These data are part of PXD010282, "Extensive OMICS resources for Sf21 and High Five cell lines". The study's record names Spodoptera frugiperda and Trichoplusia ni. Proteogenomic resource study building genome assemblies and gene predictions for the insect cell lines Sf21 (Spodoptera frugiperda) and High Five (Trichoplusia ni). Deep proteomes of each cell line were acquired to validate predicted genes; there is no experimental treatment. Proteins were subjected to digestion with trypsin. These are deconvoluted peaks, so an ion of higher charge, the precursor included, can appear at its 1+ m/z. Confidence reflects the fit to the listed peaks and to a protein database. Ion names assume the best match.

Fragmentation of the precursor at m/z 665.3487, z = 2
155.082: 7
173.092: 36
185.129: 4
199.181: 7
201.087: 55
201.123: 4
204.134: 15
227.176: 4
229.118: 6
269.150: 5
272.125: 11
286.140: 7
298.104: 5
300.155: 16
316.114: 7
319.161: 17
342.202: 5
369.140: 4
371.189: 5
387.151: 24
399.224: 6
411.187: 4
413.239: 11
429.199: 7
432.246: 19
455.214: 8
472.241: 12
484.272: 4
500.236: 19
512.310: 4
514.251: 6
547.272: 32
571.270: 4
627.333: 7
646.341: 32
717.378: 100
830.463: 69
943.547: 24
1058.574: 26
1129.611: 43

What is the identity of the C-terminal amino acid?
Lysine, written K.

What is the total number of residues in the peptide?
The peptide is 13 residues long.

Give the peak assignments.
| m/z | ion |
|---|---|
| 173.092 | a2 |
| 185.129 | int IA |
| 199.181 | int LI-28 |
| 201.087 | b2 |
| 201.123 | int DL-28 |
| 204.134 | y2 |
| 227.176 | int LI |
| 229.118 | int DL |
| 272.125 | b3 |
| 286.140 | int AVD |
| 298.104 | int EAD-18 |
| 300.155 | int ADL |
| 316.114 | int EAD |
| 319.161 | y3 |
| 342.202 | int DLI |
| 369.140 | b4-18 |
| 387.151 | b4 |
| 399.224 | int IAVD |
| 413.239 | int ADLI |
| 429.199 | int EADL |
| 432.246 | y4 |
| 472.241 | a5 |
| 500.236 | b5 |
| 547.272 | y5 |
| 646.341 | y6 |
| 717.378 | y7 |
| 830.463 | y8 |
| 943.547 | y9 |
| 1058.574 | y10 |
| 1129.611 | y11 |

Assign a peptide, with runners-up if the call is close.
AEADLIAVDLDGK [near certain]

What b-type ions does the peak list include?
b2, b3, b4 and b5.

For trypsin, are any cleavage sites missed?
No.

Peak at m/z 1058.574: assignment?
Peak m/z 1058.574 -> y10: the last 10 residues (DLIAVDLDGK), charge 1+.